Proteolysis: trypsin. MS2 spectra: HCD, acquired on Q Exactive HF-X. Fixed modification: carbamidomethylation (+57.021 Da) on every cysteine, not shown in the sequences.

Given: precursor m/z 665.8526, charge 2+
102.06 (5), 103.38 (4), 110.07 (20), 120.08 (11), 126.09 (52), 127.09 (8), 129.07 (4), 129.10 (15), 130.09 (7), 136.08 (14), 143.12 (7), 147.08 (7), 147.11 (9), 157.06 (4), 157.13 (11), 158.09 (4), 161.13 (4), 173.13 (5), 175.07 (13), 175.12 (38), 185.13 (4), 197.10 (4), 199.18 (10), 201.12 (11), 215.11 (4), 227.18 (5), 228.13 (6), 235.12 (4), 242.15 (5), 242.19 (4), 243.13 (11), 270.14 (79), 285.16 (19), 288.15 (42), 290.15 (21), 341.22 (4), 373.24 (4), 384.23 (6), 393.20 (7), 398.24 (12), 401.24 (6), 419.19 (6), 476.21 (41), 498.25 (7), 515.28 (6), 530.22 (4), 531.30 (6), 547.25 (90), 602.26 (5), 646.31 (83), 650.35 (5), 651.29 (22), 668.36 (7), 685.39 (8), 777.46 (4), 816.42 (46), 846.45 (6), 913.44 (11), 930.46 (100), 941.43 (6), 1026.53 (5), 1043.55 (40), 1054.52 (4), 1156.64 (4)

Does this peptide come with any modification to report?
Yep: acetylation on K6.

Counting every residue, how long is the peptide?
The peptide is 12 residues long.

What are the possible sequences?
SSLLNK[Acetyl]VAGEDR
Assignment confidence: near certain
Also possible: none

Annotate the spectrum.
m/z 930.46: y8
m/z 547.25: y5
m/z 646.31: y6
m/z 270.14: b3-H2O
m/z 126.09: imm(K(ac)-NH3)
m/z 816.42: y7
m/z 288.15: b3
m/z 476.21: y4
m/z 1043.55: y9
m/z 175.12: y1
m/z 290.15: y2
m/z 285.16: internal NK[Acetyl]
m/z 175.07: b2
m/z 398.24: internal LNK[Acetyl]
m/z 913.44: y8-NH3
m/z 201.12: internal SL
m/z 199.18: internal LL-CO
m/z 685.39: b6
m/z 498.25: b5-NH3
m/z 143.12: imm(K(ac))
m/z 147.08: a2
m/z 668.36: b6-NH3
m/z 401.24: b4
m/z 228.13: internal LN
m/z 515.28: b5
m/z 419.19: y3
m/z 102.06: imm(E)
m/z 173.13: internal SL-CO
m/z 227.18: internal LL
m/z 1156.64: y10
m/z 341.22: internal LLN
m/z 530.22: y5-NH3
m/z 157.06: b2-H2O
m/z 158.09: y1-NH3
m/z 373.24: a4
m/z 129.07: internal AG

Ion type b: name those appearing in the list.
b2, b3, b4, b5 and b6.

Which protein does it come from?
GTPase Der (der, Q9EWW8), residues 215 to 226.

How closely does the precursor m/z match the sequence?
The computed m/z is 665.8517; the error is therefore +1.4 ppm.